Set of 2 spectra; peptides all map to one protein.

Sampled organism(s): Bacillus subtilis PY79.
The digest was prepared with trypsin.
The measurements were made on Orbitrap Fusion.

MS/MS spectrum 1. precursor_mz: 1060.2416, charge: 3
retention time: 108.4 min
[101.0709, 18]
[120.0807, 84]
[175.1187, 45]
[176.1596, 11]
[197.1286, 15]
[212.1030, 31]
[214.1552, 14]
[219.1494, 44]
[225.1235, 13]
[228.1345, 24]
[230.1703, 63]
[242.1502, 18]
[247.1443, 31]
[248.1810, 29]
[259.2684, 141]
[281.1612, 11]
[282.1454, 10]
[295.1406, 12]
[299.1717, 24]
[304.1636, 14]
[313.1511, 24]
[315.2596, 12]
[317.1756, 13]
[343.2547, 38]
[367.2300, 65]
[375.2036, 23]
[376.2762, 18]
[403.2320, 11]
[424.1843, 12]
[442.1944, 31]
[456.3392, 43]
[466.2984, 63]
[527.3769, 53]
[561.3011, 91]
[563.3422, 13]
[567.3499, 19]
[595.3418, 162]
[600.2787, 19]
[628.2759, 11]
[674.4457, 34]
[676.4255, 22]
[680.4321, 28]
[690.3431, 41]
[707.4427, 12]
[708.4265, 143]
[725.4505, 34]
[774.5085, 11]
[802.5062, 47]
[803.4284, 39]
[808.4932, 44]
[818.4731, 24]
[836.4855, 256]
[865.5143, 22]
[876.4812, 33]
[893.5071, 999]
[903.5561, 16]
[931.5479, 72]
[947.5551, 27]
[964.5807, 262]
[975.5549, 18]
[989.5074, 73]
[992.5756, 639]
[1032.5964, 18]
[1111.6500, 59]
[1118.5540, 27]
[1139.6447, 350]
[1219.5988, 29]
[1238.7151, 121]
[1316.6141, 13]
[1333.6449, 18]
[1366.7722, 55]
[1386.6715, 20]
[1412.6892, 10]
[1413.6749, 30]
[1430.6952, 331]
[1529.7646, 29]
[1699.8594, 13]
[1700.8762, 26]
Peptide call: [TMT6plex]-HVELQGVFVQIGLVPNTEWLEGTVER
Posterior probability: 0.99
Fragment annotation: y1 (175.1187), y2 (304.1636), y3 (403.2320), y5 (561.3011), y6 (690.3431), y7 (803.4284), y8 (989.5074), y9 (1118.5540), y10 (1219.5988), y11 (1333.6449), y12 (1430.6952), y13 (1529.7646), y15 (1699.8594), b1 (367.2300), b2 (466.2984), b3 (595.3418), b4 (708.4265), b5 (836.4855), b6 (893.5071), b7 (992.5756), b8 (1139.6447), b9 (1238.7151), b10 (1366.7722), y11-NH3 (1316.6141), y12-H2O (1412.6892), y12-NH3 (1413.6749), b5-H2O (818.4731), b6-NH3 (876.4812), b7-NH3 (975.5549), a3 (567.3499), a4 (680.4321), a5 (808.4932), a6 (865.5143), a7 (964.5807), a8 (1111.6500), VP internal (197.1286), PN internal (212.1030), LQ-CO internal (214.1552), VF-CO internal (219.1494), VQ internal (228.1345), LQ internal (242.1502), VF internal (247.1443), PNT-H2O internal (295.1406), LQG internal (299.1717), PNT internal (313.1511), FVQ internal (375.2036), PNTE internal (442.1944), PNTEW internal (628.2759), Imm-Q (101.0709), Imm-F (120.0807), intact tag (230.1703), y15 13C (1700.8762)

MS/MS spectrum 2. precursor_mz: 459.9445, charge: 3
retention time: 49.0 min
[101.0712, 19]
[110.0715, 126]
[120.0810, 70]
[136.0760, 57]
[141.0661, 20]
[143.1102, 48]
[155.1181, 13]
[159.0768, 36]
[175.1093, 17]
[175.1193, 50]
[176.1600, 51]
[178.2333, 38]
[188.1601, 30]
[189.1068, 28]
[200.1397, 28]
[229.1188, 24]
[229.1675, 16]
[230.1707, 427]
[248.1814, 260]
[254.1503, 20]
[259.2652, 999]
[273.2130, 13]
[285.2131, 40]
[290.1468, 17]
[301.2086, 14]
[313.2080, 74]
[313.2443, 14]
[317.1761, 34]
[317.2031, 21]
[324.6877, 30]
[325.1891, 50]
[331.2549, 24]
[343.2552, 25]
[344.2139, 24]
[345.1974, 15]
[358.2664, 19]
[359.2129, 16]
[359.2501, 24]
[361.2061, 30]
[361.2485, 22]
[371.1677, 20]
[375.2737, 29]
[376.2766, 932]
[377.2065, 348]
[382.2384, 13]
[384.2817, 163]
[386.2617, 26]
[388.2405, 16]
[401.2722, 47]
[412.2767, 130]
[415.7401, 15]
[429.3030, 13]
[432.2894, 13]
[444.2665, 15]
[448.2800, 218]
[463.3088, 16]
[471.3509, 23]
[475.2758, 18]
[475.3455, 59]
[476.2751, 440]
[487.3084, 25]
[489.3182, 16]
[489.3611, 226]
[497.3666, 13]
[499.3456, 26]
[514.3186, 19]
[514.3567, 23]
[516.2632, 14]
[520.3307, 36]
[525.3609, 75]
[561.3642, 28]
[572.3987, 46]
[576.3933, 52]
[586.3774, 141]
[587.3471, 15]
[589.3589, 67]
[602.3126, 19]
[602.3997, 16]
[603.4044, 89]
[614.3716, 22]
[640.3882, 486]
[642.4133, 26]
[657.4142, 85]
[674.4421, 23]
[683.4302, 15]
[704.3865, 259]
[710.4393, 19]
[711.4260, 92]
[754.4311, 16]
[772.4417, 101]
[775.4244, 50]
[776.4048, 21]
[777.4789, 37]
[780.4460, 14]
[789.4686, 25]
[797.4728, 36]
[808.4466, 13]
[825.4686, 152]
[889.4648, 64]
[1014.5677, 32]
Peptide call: [TMT6plex]-M[Oxidation]VLDANIK[TMT6plex]
Posterior probability: 0.99
Fragment annotation: y1 (376.2766), y2 (489.3611), y3 (603.4044), y4 (674.4421), y5 (789.4686), b1 (377.2065), b2 (476.2751), b3 (589.3589), b4 (704.3865), b5 (775.4244), b6 (889.4648), y1-H2O (358.2664), y1-NH3 (359.2501), y2-H2O (471.3509), y3-NH3 (586.3774), y4-NH3 (657.4142), y5-NH3 (772.4417), b2-CH4SO (412.2767), b3-CH4SO (525.3609), b4-CH4SO (640.3882), b5-CH4SO (711.4260), b6-CH4SO (825.4686), a2 (448.2800), a3 (561.3642), intact tag (230.1707)

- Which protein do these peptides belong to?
  NADH dehydrogenase (ahpF, P42974).

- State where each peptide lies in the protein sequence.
  MVLDANIK (1-8), HVELQGVFVQIGLVPNTEWLEGTVER (430-455).

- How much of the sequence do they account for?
  34 of 509 residues; coverage 7%.